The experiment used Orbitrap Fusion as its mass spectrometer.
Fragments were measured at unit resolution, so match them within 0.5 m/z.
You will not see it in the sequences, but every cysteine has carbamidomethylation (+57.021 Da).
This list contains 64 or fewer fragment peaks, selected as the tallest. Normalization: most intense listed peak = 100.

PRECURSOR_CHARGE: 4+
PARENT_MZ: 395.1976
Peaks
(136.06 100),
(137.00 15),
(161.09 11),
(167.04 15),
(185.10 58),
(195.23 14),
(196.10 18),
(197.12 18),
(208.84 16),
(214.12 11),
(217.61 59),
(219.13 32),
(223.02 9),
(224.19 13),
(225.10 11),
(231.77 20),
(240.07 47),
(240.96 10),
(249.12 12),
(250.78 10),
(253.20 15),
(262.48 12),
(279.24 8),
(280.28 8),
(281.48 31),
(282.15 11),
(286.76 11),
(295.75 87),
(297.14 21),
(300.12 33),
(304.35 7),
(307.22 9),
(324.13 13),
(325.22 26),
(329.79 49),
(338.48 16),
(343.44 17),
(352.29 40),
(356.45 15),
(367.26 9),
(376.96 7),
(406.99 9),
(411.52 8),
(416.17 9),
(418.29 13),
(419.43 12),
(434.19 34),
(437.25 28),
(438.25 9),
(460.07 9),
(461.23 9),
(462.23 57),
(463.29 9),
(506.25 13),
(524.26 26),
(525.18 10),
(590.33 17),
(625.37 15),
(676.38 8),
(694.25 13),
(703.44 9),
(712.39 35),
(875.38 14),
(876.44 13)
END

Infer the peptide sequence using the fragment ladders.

Precursor m/z 395.1976, charge 4+, neutral mass 1576.761 Da.

The y series goes from the C-terminus, and its starting value is water plus a proton (19.018):
y 185.10: +166.08 = a stretch of undetermined residues
y 300.12: +115.02 = D
y 437.25: +137.13 = H
y 524.26: +87.01 = S
y 625.37: +101.11 = T
y 712.39: +87.02 = S
y 875.38: +162.99 = Y
Delta mass, final y ion to intact peptide (MH+): 702.39 = a stretch of undetermined residues

Stepping through the b ions from the N-terminus, beginning from a proton (1.007):
b 224.19: +223.18 = a stretch of undetermined residues
b 325.22: +101.03 = T
b 462.23: +137.01 = H
b 590.33: +128.10 = K/Q
b 703.44: +113.11 = L/I

Reading, N- to C-terminus: <223.18>TH(K/Q)LYSTSHD<166.08> (unresolved stretches are given as masses). L stands for leucine or isoleucine, which have the same mass.

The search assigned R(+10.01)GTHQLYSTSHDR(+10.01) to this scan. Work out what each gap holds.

The gap of 223.18 is R(+10.01)G, calculated 223.131.
The gap of 166.08 is R(+10.01), calculated 166.109.
Whole peptide: calculated 1576.761 Da, measured 1576.761.

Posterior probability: 0.99
Fragment matches: 185.10 [y1], 300.12 [y2], 437.25 [y3], 219.13 [y3++], 524.26 [y4], 625.37 [y5], 712.39 [y6], 875.38 [y7], 224.19 [b2], 325.22 [b3], 462.23 [b4], 231.77 [b4++], 590.33 [b5], 295.75 [b5++], 703.44 [b6], 352.29 [b6++], 434.19 [b7++], 282.15 [y2-H2O], 506.25 [y4-H2O], 304.35 [y5-H2O++], 307.22 [b3-H2O], 196.10 [a2], 297.14 [a3], 136.06 [Imm-Y], 463.29 [b4 iso1], 525.18 [y4 iso1]